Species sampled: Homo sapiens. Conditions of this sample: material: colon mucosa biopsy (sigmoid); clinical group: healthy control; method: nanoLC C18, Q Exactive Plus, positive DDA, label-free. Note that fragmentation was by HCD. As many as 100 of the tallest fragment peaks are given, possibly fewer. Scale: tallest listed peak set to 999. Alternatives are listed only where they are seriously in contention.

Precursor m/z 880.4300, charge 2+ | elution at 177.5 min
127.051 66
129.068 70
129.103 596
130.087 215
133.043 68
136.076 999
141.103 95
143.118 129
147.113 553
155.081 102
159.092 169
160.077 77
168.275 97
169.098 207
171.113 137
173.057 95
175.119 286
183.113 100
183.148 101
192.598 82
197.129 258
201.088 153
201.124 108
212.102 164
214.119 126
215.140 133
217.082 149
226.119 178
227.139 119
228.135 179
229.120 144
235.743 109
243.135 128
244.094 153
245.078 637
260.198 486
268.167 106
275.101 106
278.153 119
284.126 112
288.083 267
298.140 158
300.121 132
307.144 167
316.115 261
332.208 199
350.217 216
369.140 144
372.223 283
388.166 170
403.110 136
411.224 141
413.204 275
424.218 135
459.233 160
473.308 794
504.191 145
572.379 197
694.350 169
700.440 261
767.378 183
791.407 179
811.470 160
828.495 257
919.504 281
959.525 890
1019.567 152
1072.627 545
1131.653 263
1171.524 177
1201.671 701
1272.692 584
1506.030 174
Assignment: GDDEAAELMQQVNVLK (prob. 0.99)
Theoretical neutral mass: 1758.8458 Da; Precursor mass error: -0.2 ppm; Share of listed intensity explained: 42%; Protein match: Microtubule-associated protein RP/EB family member 1 (MAPRE1, Q15691); Neutral mass: 1758.845 Da
Explained peaks:
y(1)-H2O	129.103
y(1)-NH3	130.087
y(1)	147.113
b(2)	173.057
y(2)	260.198
b(3)	288.083
internal-DEA	316.115
internal-MQQ	388.166
y(4)	473.308
y(5)	572.379
y(6)	700.440
y(7)-NH3	811.470
y(7)	828.495
y(8)	959.525
y(9)	1072.627
y(10)	1201.671
y(11)	1272.692